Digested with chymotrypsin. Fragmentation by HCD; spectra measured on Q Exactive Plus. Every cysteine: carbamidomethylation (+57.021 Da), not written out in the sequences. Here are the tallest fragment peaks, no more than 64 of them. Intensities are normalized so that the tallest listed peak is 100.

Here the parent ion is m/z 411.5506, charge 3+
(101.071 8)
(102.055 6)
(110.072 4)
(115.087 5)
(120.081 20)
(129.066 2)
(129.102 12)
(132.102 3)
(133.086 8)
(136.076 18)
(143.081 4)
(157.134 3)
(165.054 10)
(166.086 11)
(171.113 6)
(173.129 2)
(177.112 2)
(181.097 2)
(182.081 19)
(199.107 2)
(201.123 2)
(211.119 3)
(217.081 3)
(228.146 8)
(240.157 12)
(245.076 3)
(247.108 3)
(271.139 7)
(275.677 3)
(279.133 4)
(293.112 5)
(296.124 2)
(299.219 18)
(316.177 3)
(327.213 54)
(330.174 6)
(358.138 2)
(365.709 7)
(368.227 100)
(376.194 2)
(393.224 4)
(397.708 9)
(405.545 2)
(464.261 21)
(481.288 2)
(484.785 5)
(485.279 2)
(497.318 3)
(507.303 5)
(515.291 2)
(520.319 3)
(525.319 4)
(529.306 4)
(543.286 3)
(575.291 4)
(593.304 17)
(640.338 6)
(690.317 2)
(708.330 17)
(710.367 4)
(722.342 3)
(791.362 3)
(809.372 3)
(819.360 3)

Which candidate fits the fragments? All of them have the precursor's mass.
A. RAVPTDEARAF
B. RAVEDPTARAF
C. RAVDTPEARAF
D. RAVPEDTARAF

The answer is RAVPTDEARAF, option A. Match counts for b and y ions: 10 for A, 5 for B, 8 for C and 6 for D.

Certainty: 0.99
Peaks accounted for:
102.055 immonium E
120.081 immonium F
166.086 y(1)
211.119 b(2)-NH3
228.146 b(2)
299.219 a(3)
327.213 b(3)
376.194 y(3)-NH3
393.224 y(3)
405.545 precursor-H2O+++
464.261 y(4)
497.318 a(5)
507.303 b(5)-H2O
525.319 b(5)
575.291 y(5)-H2O
593.304 y(5)
640.338 b(6)
690.317 y(6)-H2O
708.330 y(6)
791.362 y(7)-H2O
809.372 y(7)